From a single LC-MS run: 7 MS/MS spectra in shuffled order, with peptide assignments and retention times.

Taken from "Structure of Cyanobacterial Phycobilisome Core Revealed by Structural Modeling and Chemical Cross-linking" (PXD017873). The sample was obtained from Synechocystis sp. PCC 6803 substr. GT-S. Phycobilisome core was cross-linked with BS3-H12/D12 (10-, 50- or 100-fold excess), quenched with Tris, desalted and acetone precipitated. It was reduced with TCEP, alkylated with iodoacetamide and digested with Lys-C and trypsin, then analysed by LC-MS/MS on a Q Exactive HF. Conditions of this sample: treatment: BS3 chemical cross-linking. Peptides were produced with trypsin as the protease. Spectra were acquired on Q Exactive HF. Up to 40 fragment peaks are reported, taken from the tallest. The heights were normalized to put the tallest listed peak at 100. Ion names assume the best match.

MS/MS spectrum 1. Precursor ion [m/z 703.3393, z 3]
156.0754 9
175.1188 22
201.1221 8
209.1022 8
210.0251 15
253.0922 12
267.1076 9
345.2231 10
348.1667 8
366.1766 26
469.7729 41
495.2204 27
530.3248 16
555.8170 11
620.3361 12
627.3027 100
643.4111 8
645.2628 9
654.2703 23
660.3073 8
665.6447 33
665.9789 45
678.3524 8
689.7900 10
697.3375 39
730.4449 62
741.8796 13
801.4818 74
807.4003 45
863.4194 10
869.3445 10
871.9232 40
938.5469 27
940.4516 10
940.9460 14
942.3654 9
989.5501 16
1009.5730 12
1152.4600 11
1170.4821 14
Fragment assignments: 175.1188 [y1+ +R], 530.3248 [y4+ +LIE], 643.4111 [y5+ +L], 730.4449 [y6+ +S], 801.4818 [y7+ +A], 938.5469 [y8+ +H], 469.7729 [y8++], 1009.5730 [y9+ +A], 555.8170 [y10++ +T], 620.3361 [y11++ +E], 741.8796 [y13++ +QD], 807.4003 [y14++ +M], 871.9232 [y15++ +E], 940.4516 [y16++ +H], 627.3027 [y16+++], 665.6447 [y17+++ +D], 366.1766 [b3+ +IDH], 495.2204 [b4+ +E], 869.3445 [b7+ +MQD], 1170.4821 [b10+ +ETA], 654.2703 [b11++ +H], 689.7900 [b12++ +A], 863.4194 [y15-NH3++], 348.1667 [b3-H2O+], 1152.4600 [b10-H2O+], 645.2628 [b11-H2O++], 201.1221 [a2+], 697.3375 [precursor-H2O+++], 209.1022 [AH internal], 253.0922 [DH internal], 267.1076 [HE internal], 665.9789 [y17+++ isotope], 940.9460 [y16++ isotope]
Likeliest peptide: IDHEMQDETAHASLLIER
Confidence in the match: 99%
Runners-up: -
Recorded at 47.8 min

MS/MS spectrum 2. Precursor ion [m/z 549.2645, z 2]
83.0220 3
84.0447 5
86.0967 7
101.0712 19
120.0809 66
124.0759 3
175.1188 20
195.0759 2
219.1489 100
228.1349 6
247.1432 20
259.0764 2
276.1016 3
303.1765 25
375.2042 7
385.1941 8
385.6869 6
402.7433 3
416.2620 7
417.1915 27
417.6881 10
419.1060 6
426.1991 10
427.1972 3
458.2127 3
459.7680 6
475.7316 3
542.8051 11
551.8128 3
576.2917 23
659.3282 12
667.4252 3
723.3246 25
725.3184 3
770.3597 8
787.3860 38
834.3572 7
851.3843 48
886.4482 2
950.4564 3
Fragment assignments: 175.1188 [y1+ +R], 303.1765 [y2+ +Q], 416.2620 [y3+ +I], 576.2917 [y4+ +C(+57.02)], 723.3246 [y5+ +M(+15.99)], 851.3843 [y6+ +Q], 426.1991 [y6++], 950.4564 [y7+ +V], 475.7316 [y7++], 247.1432 [b2+ +FV], 375.2042 [b3+ +Q], 659.3282 [y5-CH4SO+], 787.3860 [y6-CH4SO+], 834.3572 [y6-NH3+], 417.6881 [y6-NH3++], 219.1489 [a2+], 228.1349 [VQ internal], 276.1016 [QM(+15.99) internal], 84.0447 [immonium Q-NH3], 86.0967 [immonium L/I], 101.0712 [immonium Q], 120.0809 [immonium F]
Likeliest peptide: FVQM(+15.99)C(+57.02)IQR
Confidence in the match: 99%
Runners-up: -
Recorded at 29.5 min

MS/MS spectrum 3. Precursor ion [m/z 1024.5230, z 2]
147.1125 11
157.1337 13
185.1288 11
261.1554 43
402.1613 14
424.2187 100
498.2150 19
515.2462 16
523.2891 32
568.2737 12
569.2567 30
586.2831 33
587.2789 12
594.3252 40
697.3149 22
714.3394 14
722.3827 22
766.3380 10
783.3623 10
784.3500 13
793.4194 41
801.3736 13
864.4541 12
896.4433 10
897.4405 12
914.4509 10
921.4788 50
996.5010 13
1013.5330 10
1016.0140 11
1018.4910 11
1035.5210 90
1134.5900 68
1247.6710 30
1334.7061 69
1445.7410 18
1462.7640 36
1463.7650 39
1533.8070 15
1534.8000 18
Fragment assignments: 147.1125 [y1+ +K], 261.1554 [y2+ +N], 424.2187 [y3+ +Y], 523.2891 [y4+ +V], 594.3252 [y5+ +A], 722.3827 [y6+ +Q], 793.4194 [y7+ +A], 864.4541 [y8+ +A], 921.4788 [y9+ +G], 1035.5210 [y10+ +N], 1134.5900 [y11+ +V], 1247.6710 [y12+ +L], 1334.7061 [y13+ +S], 1462.7640 [y14+ +Q], 1533.8070 [y15+ +A], 185.1288 [b2+ +AL], 515.2462 [b5+ +TDN], 586.2831 [b6+ +A], 714.3394 [b7+ +Q], 801.3736 [b8+ +S], 914.4509 [b9+ +L], 1013.5330 [b10+ +V], 1018.4910 [y10-NH3+], 1445.7410 [y14-NH3+], 498.2150 [b5-NH3+], 568.2737 [b6-H2O+], 569.2567 [b6-NH3+], 697.3149 [b7-NH3+], 783.3623 [b8-H2O+], 784.3500 [b8-NH3+], 896.4433 [b9-H2O+], 996.5010 [b10-NH3+], 157.1337 [a2+], 1016.0140 [precursor-NH3++], 402.1613 [TDNA internal], 1463.7650 [y14+ isotope], 1534.8000 [y15+ isotope]
Likeliest peptide: ALTDNAQSLVNGAAQAVYNK
Confidence in the match: 99%
Runners-up: -
Recorded at 64.2 min

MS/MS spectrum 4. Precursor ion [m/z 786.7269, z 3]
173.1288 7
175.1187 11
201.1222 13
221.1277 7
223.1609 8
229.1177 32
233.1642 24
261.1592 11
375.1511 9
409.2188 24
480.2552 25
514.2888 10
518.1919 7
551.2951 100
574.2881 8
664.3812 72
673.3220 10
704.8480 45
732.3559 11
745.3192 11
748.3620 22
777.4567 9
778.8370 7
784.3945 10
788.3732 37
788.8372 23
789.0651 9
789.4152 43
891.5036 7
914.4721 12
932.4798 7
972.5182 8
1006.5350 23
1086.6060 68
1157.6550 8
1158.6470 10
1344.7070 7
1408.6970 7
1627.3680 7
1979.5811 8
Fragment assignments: 175.1187 [y1+ +R], 409.2188 [y3+ +AY], 480.2552 [y4+ +A], 551.2951 [y5+ +A], 664.3812 [y6+ +I], 777.4567 [y7+ +L], 891.5036 [y8+ +N], 1006.5350 [y9+ +D], 1408.6970 [y13+], 704.8480 [y13++], 748.3620 [y14++ +S], 261.1592 [b2+ +IF], 574.2881 [b5-H2O+], 732.3559 [b7-H2O+], 932.4798 [b9-H2O+], 233.1642 [a2+], 173.1288 [LS-CO internal], 201.1222 [LS internal], 518.1919 [PSAM(+15.99)D internal]
Likeliest peptide: IFTTEGTLSPSAM(+15.99)DNLIAAAYR
Confidence in the match: 99%
Runners-up: -
Recorded at 71.1 min

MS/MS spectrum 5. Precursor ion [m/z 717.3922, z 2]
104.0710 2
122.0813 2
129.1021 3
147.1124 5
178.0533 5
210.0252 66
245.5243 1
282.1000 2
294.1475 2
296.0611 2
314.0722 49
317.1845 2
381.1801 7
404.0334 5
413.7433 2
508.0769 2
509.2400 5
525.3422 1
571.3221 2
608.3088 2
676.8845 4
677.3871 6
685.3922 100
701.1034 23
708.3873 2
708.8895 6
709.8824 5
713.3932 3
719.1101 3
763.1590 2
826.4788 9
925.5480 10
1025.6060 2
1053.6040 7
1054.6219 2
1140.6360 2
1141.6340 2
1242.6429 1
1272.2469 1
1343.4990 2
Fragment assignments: 147.1124 [y1+ +K], 294.1475 [y2+ +M(+15.99)], 381.1801 [y3+ +S], 509.2400 [y4+ +Q], 608.3088 [y5+ +V], 713.3932 [b7+], 826.4788 [b8+ +L], 413.7433 [b8++], 925.5480 [b9+ +V], 1053.6040 [b10+ +Q], 1140.6360 [b11+ +S], 129.1021 [y1-H2O+], 317.1845 [y3-CH4SO+], 1025.6060 [a10+], 685.3922 [precursor-CH4SO++], 708.3873 [precursor-H2O++], 1141.6340 [b11+ isotope]
Likeliest peptide: RAEISGVLVQSM(+15.99)K
Confidence in the match: 99%
Runners-up: -
Recorded at 35.3 min

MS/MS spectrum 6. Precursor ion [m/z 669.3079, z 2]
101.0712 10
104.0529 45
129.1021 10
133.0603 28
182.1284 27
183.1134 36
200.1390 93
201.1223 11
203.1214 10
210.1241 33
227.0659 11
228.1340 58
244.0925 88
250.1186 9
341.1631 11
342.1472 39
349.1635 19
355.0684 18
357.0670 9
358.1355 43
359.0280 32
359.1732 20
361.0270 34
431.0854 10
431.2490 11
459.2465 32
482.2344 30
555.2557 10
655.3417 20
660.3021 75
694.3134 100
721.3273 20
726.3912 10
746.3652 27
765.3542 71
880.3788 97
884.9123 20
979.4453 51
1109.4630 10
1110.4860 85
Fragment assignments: 482.2344 [y4+], 694.3134 [y6+ +PD], 765.3542 [y7+ +A], 880.3788 [y8+ +D], 979.4453 [y9+ +V], 1110.4860 [y10+ +M], 228.1340 [b2+ +QV], 359.1732 [b3+ +M], 210.1241 [b2-H2O+], 341.1631 [b3-H2O+], 342.1472 [b3-NH3+], 555.2557 [b5-H2O+], 101.0712 [a1+], 200.1390 [a2+], 660.3021 [precursor-H2O++], 104.0529 [immonium M]
Likeliest peptide: QVMVDAPDYSGR
Confidence in the match: 99%
Runners-up: -
Recorded at 38.8 min

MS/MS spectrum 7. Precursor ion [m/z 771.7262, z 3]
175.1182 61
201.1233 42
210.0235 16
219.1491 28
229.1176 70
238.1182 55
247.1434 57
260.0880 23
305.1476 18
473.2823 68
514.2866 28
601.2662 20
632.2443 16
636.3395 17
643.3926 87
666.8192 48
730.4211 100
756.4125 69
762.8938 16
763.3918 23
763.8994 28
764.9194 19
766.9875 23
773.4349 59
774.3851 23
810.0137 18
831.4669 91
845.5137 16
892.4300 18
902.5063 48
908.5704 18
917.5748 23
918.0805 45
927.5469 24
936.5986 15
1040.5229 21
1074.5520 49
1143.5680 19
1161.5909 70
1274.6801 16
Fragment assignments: 175.1182 [y1+ +R], 473.2823 [y4+ +AVQ], 643.3926 [y6+ +GL], 730.4211 [y7+ +S], 831.4669 [y8+ +T], 902.5063 [y9+ +A], 1074.5520 [y11+ +GD], 1161.5909 [y12+ +S], 1274.6801 [y13+ +L], 247.1434 [b2+ +FV], 892.4300 [b9+], 1143.5680 [y12-H2O+], 219.1491 [a2+], 201.1233 [LS internal], 260.0880 [SGD internal]
Likeliest peptide: FVFAAGANNFLSGDATSGLAVQR
Confidence in the match: 99%
Runners-up: -
Recorded at 71.1 min